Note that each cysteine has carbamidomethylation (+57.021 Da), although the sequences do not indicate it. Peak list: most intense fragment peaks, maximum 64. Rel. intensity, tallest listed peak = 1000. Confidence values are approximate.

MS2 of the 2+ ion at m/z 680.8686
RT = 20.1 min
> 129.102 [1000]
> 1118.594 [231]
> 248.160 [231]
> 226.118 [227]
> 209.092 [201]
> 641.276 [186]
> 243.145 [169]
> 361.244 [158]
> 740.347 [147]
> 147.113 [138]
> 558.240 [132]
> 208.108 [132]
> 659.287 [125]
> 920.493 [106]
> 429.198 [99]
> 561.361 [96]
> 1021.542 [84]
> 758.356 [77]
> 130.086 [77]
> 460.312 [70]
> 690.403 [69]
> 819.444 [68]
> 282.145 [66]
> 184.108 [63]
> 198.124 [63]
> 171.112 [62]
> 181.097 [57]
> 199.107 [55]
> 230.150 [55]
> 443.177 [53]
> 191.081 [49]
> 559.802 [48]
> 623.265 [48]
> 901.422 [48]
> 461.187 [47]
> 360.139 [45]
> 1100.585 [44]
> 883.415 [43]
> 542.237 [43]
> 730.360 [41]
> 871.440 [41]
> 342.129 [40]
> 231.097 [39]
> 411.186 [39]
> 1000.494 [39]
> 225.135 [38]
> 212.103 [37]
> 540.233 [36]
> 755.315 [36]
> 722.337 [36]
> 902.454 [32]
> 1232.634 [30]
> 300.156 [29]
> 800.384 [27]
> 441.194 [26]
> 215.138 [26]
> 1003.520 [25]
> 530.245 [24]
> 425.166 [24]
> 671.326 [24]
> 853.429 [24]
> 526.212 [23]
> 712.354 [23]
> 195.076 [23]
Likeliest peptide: KNPTTEETVLTK
Certainty: almost certain, 99%
Other candidates: -
Modified residues: none | Molecular formula: C58H101N15O22 | Cleavages seen: 11 of 11 | Order taken from the database: none
Annotated peaks:
> 129.102 [1000] <y1-H2O>
> 1118.594 [231] <y10>
> 248.160 [231] <y2>
> 226.118 [227] <b2-NH3>
> 209.092 [201] <?>
> 641.276 [186] <?>
> 243.145 [169] <b2>
> 361.244 [158] <y3>
> 740.347 [147] <?>
> 147.113 [138] <y1>
> 558.240 [132] <internal PTTEE>
> 208.108 [132] <?>
> 659.287 [125] <internal PTTEET>
> 920.493 [106] <y8>
> 429.198 [99] <internal PTTE>
> 561.361 [96] <y5>
> 1021.542 [84] <y9>
> 758.356 [77] <?>
> 130.086 [77] <y1-NH3>
> 460.312 [70] <y4>
> 690.403 [69] <y6>
> 819.444 [68] <y7>
> 282.145 [66] <internal PTT-H2O>
> 184.108 [63] <?>
> 198.124 [63] <?>
> 171.112 [62] <?>
> 181.097 [57] <?>
> 199.107 [55] <?>
> 230.150 [55] <y2-H2O>
> 443.177 [53] <?>
> 191.081 [49] <?>
> 559.802 [48] <y10++>
> 623.265 [48] <?>
> 901.422 [48] <b8>
> 461.187 [47] <internal TTEE>
> 360.139 [45] <internal TEE>
> 1100.585 [44] <y10-H2O>
> 883.415 [43] <b8-H2O>
> 542.237 [43] <?>
> 730.360 [41] <?>
> 871.440 [41] <?>
> 342.129 [40] <internal TEE-H2O>
> 231.097 [39] <?>
> 411.186 [39] <?>
> 1000.494 [39] <b9>
> 225.135 [38] <b2-H2O>
> 212.103 [37] <?>
> 540.233 [36] <?>
> 755.315 [36] <?>
> 722.337 [36] <?>
> 902.454 [32] <?>
> 1232.634 [30] <y11>
> 300.156 [29] <internal PTT>
> 800.384 [27] <b7>
> 441.194 [26] <?>
> 215.138 [26] <?>
> 1003.520 [25] <?>
> 530.245 [24] <?>
> 425.166 [24] <?>
> 671.326 [24] <?>
> 853.429 [24] <?>
> 526.212 [23] <?>
> 712.354 [23] <?>
> 195.076 [23] <?>

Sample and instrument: Fragmentation was carried out by HCD. Material: synthetic peptides.